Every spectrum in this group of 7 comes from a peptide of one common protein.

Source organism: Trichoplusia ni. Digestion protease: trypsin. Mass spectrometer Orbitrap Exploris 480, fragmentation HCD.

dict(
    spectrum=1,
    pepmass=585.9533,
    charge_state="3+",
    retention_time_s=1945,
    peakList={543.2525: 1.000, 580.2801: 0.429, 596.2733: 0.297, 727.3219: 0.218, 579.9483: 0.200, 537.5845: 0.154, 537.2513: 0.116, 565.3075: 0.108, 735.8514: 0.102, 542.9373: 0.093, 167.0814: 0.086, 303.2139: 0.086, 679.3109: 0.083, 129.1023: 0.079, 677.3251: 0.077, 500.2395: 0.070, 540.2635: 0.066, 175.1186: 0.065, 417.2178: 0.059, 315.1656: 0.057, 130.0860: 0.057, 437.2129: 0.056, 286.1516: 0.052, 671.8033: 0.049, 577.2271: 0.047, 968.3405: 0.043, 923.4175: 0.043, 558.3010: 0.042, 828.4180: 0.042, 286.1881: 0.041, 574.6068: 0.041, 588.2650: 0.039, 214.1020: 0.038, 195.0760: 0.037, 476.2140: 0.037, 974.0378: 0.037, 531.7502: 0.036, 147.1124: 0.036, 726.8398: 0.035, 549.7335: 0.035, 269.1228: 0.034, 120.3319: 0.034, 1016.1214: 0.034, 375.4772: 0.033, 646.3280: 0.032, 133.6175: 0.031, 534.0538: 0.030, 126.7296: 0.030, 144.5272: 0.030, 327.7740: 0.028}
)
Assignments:
m/z 147.1124: y1 +K
m/z 303.2139: y2 +R
m/z 565.3075: y4 +FD
m/z 923.4175: y8
m/z 540.2635: y9++ +R
m/z 679.3109: y11++ +YD
m/z 735.8514: y12++ +I
m/z 542.9373: y13+++ +R
m/z 286.1516: b2 +ER
m/z 677.3251: b5 +IYD
m/z 417.2178: b6++ +R
m/z 596.2733: b10++
m/z 727.3219: b12++ +FD
m/z 129.1023: y1-H2O
m/z 130.0860: y1-NH3
m/z 286.1881: y2-NH3
m/z 531.7502: y9-NH3++
m/z 726.8398: y12-H2O++
m/z 269.1228: b2-NH3
m/z 437.2129: b7-NH3++
m/z 579.9483: prec-H2O+++
m/z 580.2801: prec-NH3+++
Potential peptides:
- ERIYDRGGEDFDRK: 99%

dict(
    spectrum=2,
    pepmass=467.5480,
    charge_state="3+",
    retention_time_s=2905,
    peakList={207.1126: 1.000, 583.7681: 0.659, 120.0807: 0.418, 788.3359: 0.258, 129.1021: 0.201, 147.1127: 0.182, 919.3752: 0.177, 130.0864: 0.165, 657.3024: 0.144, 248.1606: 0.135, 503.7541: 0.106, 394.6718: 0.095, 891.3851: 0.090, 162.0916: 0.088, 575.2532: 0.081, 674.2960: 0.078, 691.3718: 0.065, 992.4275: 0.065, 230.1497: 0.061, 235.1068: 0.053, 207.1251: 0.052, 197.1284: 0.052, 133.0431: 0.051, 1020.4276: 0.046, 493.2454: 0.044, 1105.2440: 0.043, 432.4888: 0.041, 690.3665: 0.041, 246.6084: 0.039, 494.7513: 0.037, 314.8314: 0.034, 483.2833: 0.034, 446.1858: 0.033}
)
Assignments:
m/z 147.1127: y1 +K
m/z 248.1606: y2 +T
m/z 493.2454: y4 +NM
m/z 503.7541: y8++
m/z 583.7681: y9++ +C(cam)
m/z 657.3024: y10++ +F
m/z 235.1068: b2 +SF
m/z 129.1021: y1-H2O
m/z 130.0864: y1-NH3
m/z 230.1497: y2-H2O
m/z 494.7513: y8-H2O++
m/z 575.2532: y9-NH3++
m/z 446.1858: b7-NH3++
m/z 207.1126: a2
m/z 120.0807: immonium F
m/z 133.0431: immonium C(cam)
Potential peptides:
- SFC(cam)ERVENMTK: 99%

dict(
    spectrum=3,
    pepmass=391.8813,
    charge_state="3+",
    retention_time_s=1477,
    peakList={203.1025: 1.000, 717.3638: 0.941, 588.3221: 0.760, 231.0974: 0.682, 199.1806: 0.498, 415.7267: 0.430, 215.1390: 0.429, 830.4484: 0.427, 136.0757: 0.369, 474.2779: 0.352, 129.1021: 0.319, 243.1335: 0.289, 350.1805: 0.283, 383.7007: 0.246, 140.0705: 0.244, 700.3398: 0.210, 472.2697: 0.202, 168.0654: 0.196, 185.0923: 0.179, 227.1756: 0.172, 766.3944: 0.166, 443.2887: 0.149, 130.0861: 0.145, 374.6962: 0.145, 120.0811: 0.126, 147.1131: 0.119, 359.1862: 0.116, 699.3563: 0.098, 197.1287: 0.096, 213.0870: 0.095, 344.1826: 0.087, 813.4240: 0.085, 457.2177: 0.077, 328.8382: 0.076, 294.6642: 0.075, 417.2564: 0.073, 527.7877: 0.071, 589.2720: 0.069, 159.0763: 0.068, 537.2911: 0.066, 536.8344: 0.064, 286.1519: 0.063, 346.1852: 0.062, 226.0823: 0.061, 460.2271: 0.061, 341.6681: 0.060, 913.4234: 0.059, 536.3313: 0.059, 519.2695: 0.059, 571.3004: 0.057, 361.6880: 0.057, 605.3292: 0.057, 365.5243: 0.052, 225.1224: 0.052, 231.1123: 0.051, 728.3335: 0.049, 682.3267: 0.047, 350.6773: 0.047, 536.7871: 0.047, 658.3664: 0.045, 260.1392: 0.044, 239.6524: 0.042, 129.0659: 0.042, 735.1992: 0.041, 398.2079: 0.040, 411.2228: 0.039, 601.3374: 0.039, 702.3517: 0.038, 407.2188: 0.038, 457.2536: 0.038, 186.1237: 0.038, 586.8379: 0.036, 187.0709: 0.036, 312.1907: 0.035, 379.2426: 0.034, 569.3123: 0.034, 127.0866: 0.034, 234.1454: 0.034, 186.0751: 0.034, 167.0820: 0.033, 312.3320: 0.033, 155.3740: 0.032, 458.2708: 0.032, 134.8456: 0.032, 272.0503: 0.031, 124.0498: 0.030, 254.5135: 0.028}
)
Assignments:
m/z 147.1131: y1 +K
m/z 417.2564: y4 +GRG
m/z 474.2779: y5 +G
m/z 588.3221: y6 +N
m/z 294.6642: y6++
m/z 717.3638: y7 +E
m/z 359.1862: y7++
m/z 830.4484: y8 +L
m/z 415.7267: y8++
m/z 472.2697: y9++ +I
m/z 536.7871: y10++ +E
m/z 231.0974: b2 +TE
m/z 344.1826: b3 +I
m/z 129.1021: y1-H2O
m/z 130.0861: y1-NH3
m/z 186.1237: y2-H2O
m/z 457.2536: y5-NH3
m/z 571.3004: y6-NH3
m/z 286.1519: y6-NH3++
m/z 699.3563: y7-H2O
m/z 350.1805: y7-H2O++
m/z 813.4240: y8-NH3
m/z 407.2188: y8-NH3++
m/z 527.7877: y10-H2O++
m/z 213.0870: b2-H2O
m/z 203.1025: a2
m/z 199.1806: internal IL-CO
m/z 215.1390: internal EI-CO
m/z 225.1224: internal EI-H2O
m/z 227.1756: internal IL
m/z 243.1335: internal EI
Potential peptides:
- TEILENGGRGK: 90%

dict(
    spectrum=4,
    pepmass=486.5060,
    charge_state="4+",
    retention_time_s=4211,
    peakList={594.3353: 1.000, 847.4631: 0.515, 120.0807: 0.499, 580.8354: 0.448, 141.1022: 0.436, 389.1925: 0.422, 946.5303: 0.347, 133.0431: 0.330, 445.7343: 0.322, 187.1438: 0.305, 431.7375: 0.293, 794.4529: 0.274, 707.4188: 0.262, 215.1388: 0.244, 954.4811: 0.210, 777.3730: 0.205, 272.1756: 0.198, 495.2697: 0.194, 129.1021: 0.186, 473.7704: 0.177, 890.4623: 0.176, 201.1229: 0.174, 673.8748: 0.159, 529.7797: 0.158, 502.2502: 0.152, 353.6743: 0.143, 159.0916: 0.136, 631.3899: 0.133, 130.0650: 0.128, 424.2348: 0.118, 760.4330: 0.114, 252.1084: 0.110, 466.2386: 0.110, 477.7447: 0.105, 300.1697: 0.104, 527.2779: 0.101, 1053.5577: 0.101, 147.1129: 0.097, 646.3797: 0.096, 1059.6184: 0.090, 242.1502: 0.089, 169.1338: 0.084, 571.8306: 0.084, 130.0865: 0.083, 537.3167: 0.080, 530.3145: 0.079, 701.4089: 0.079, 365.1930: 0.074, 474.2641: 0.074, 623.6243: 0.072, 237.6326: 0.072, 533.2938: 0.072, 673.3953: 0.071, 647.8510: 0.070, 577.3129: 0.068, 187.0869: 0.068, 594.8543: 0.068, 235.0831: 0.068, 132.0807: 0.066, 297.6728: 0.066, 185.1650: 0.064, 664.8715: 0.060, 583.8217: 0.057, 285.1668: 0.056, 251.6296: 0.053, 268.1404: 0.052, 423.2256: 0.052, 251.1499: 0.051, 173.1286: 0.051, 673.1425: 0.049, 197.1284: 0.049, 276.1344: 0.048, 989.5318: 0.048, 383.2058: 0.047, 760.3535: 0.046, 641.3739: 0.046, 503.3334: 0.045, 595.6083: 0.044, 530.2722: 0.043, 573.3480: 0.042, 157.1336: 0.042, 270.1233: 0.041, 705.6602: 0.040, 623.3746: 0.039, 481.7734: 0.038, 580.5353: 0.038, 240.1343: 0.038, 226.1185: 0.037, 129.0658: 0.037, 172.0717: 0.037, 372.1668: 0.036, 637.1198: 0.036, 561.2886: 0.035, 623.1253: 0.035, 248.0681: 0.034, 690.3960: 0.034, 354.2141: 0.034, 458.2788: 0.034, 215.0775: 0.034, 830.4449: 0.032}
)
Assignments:
m/z 147.1129: y1 +K
m/z 537.3167: y4 +ARY
m/z 594.3353: y5 +G
m/z 297.6728: y5++
m/z 707.4188: y6 +L
m/z 354.2141: y6++
m/z 794.4529: y7 +S
m/z 954.4811: y8 +C(cam)
m/z 477.7447: y8++
m/z 1053.5577: y9 +V
m/z 527.2779: y9++
m/z 583.8217: y10++ +I
m/z 647.8510: y12++ +GA
m/z 252.1084: b2 +NH
m/z 365.1930: b3 +L
m/z 502.2502: b4 +H
m/z 251.6296: b4++
m/z 353.6743: b6++ +FG
m/z 777.3730: b7 +A
m/z 389.1925: b7++
m/z 890.4623: b8 +I
m/z 445.7343: b8++
m/z 989.5318: b9 +V
m/z 495.2697: b9++
m/z 129.1021: y1-H2O
m/z 130.0865: y1-NH3
m/z 577.3129: y5-NH3
m/z 690.3960: y6-NH3
m/z 235.0831: b2-NH3
m/z 760.3535: b7-NH3
m/z 129.0658: internal GA
m/z 173.1286: internal SL-CO
m/z 201.1229: internal SL
m/z 242.1502: internal GAI
m/z 248.0681: internal C(cam)S
m/z 251.1499: internal HL
m/z 276.1344: internal FGA
m/z 285.1668: internal GAR
m/z 120.0807: immonium F
m/z 133.0431: immonium C(cam)
Potential peptides:
- NHLHFGAIVC(cam)SLGARYK: 99%

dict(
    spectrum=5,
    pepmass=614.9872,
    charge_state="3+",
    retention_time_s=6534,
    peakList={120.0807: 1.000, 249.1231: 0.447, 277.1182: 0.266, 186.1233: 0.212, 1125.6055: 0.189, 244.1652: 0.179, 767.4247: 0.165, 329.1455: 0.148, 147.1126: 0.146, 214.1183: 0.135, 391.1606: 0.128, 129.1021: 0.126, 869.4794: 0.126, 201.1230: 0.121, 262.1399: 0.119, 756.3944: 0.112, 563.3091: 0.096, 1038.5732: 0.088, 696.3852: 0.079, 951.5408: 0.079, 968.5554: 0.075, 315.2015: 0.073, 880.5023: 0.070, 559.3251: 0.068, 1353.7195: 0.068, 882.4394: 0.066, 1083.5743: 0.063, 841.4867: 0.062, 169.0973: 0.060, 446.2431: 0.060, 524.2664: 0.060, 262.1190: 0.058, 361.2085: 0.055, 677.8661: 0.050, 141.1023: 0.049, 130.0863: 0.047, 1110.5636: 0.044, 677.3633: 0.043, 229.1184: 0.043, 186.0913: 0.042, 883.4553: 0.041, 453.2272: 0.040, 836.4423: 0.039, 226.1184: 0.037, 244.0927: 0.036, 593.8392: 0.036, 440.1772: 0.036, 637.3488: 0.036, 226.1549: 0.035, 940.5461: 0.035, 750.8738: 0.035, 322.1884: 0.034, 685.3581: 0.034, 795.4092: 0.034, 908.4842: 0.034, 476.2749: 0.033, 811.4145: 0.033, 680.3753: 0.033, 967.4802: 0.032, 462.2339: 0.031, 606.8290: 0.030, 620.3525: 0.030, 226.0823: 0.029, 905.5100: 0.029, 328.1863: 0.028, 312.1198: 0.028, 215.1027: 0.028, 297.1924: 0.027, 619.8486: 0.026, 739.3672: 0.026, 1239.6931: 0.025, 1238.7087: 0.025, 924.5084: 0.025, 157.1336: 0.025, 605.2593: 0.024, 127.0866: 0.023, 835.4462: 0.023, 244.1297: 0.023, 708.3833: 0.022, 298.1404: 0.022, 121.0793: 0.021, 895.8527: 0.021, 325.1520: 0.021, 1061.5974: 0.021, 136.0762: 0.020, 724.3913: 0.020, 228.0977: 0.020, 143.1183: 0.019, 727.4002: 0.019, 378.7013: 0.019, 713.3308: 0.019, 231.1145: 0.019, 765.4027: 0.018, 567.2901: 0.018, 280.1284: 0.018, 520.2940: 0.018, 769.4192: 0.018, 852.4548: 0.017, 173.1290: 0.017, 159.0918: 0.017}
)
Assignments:
m/z 147.1126: y1 +K
m/z 244.1652: y2 +P
m/z 315.2015: y3 +A
m/z 446.2431: y4 +M
m/z 559.3251: y5 +L
m/z 696.3852: y6 +H
m/z 767.4247: y7 +A
m/z 880.5023: y8 +I
m/z 951.5408: y9 +A
m/z 476.2749: y9++
m/z 1038.5732: y10 +S
m/z 1125.6055: y11 +S
m/z 563.3091: y11++
m/z 619.8486: y12++ +I
m/z 1353.7195: y13 +D
m/z 677.3633: y13++
m/z 277.1182: b2 +FE
m/z 391.1606: b3 +N
m/z 605.2593: b5 +VD
m/z 129.1021: y1-H2O
m/z 130.0863: y1-NH3
m/z 226.1549: y2-H2O
m/z 297.1924: y3-H2O
m/z 249.1231: a2
m/z 141.1023: internal AP-CO
m/z 169.0973: internal AP
m/z 173.1290: internal IS-CO
m/z 186.1233: internal NV-CO
m/z 201.1230: internal IS
m/z 214.1183: internal NV
m/z 215.1027: internal VD
m/z 226.0823: internal EN-H2O
m/z 229.1184: internal DI
m/z 244.0927: internal EN
m/z 322.1884: internal IAH
m/z 328.1863: internal VDI
m/z 329.1455: internal NVD
m/z 453.2272: internal AHLM
m/z 120.0807: immonium F
m/z 620.3525: y12++ M+1
m/z 677.8661: y13++ M+1
Potential peptides:
- FENVDISSAIAHLMAPK: 99%

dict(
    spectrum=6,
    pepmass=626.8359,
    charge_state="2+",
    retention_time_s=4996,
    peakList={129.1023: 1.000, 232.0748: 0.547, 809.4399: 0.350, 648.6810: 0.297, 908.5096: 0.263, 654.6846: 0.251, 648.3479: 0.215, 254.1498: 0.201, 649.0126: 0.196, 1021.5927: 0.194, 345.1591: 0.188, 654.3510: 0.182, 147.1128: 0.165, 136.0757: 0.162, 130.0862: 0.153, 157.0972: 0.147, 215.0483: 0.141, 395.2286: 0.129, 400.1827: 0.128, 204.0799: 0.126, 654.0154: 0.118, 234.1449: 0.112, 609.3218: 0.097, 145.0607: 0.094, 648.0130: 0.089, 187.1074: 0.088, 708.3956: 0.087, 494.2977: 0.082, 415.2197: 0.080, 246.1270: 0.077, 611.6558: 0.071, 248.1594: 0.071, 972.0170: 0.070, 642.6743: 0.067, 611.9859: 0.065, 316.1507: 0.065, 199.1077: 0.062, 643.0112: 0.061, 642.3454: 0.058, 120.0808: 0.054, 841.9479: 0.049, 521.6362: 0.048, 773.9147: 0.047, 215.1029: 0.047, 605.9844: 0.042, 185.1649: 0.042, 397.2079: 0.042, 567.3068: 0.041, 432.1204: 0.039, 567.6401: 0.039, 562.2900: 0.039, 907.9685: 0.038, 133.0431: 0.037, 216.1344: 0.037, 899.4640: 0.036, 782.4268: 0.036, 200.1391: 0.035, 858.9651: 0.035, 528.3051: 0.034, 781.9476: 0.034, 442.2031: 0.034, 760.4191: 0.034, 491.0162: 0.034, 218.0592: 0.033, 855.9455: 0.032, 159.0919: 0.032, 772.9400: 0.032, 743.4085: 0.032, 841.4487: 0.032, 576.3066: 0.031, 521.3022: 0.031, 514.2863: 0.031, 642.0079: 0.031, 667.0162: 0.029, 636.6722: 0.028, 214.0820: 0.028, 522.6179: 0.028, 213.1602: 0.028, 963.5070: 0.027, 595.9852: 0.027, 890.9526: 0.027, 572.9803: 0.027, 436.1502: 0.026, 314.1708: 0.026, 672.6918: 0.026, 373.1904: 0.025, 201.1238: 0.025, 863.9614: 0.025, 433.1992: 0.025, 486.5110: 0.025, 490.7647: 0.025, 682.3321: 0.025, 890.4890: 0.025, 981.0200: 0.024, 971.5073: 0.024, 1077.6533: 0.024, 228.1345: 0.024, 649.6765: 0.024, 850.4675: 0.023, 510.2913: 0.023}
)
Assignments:
m/z 147.1128: y1 +K
m/z 248.1594: y2 +T
m/z 395.2286: y3 +F
m/z 494.2977: y4 +V
m/z 609.3218: y5 +D
m/z 708.3956: y6 +V
m/z 809.4399: y7 +T
m/z 908.5096: y8 +V
m/z 1021.5927: y9 +L
m/z 232.0748: b2 +AC(cam)
m/z 345.1591: b3 +L
m/z 129.1023: y1-H2O
m/z 130.0862: y1-NH3
m/z 204.0799: a2
m/z 314.1708: internal VDV
m/z 316.1507: internal TVD
m/z 373.1904: internal C(cam)LV
m/z 415.2197: internal VTVD
m/z 120.0808: immonium F
m/z 133.0431: immonium C(cam)
Potential peptides:
- AC(cam)LVTVDVFTK: 99%

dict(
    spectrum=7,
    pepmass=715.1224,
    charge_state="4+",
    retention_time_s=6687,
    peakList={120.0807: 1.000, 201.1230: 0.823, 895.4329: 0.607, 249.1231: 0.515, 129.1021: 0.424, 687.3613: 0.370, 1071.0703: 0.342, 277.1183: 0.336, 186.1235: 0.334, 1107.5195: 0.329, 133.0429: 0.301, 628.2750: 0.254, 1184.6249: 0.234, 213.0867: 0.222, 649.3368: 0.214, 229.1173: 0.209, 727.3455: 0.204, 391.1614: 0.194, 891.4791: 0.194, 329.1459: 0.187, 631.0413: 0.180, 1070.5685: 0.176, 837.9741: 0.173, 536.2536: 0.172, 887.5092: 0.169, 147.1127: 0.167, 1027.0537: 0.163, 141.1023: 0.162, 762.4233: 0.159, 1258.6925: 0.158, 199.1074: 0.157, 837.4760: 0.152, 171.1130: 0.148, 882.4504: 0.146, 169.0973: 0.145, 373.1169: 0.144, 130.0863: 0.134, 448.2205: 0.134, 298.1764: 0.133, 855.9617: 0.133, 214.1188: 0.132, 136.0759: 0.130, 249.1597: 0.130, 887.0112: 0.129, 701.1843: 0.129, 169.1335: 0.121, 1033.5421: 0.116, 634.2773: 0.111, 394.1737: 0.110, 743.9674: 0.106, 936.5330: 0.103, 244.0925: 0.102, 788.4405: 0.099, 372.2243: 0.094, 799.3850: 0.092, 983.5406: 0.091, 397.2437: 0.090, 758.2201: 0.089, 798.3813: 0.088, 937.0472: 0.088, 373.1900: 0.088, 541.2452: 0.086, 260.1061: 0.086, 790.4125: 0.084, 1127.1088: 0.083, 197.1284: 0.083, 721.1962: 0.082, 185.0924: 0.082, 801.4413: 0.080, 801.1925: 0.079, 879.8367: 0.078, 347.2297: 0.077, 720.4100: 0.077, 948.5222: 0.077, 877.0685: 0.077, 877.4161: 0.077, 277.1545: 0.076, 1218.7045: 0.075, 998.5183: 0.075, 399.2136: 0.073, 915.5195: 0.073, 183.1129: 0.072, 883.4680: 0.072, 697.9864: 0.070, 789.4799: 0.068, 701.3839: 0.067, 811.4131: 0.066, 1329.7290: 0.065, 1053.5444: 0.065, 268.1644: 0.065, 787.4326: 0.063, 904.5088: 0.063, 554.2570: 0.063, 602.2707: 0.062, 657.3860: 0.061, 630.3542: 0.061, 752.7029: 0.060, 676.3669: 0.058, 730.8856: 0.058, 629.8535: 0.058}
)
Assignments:
m/z 147.1127: y1 +K
m/z 347.2297: y3 +TV
m/z 789.4799: y7
m/z 904.5088: y8 +D
m/z 1033.5421: y9 +E
m/z 1258.6925: y11 +PK
m/z 629.8535: y11++
m/z 1329.7290: y12 +A
m/z 730.8856: y13++ +M
m/z 787.4326: y14++ +L
m/z 855.9617: y15++ +H
m/z 891.4791: y16++ +A
m/z 983.5406: y18++ +AI
m/z 1027.0537: y19++ +S
m/z 1070.5685: y20++ +S
m/z 1127.1088: y21++ +I
m/z 1184.6249: y22++ +D
m/z 277.1183: b2 +FE
m/z 391.1614: b3 +N
m/z 129.1021: y1-H2O
m/z 130.0863: y1-NH3
m/z 249.1231: a2
m/z 329.1459: internal NVD
m/z 120.0807: immonium F
m/z 630.3542: y11++ M+1
m/z 1071.0703: y20++ M+1
Potential peptides:
- FENVDISSAIAHLMAPKEDSEIITVK: 99%

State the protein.
FACT complex subunit (LOC113504542, A0A7E5WQQ8).

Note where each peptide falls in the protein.
FENVDISSAIAHLMAPK (163-179), FENVDISSAIAHLMAPKEDSEIITVK (163-188), ACLVTVDVFTK (190-200), NHLHFGAIVCSLGARYK (268-284), TEILENGGRGK (451-461), SFCERVENMTK (788-798), ERIYDRGGEDFDRK (1009-1022).

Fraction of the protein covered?
Coverage: 90 of 1137 residues, 8%.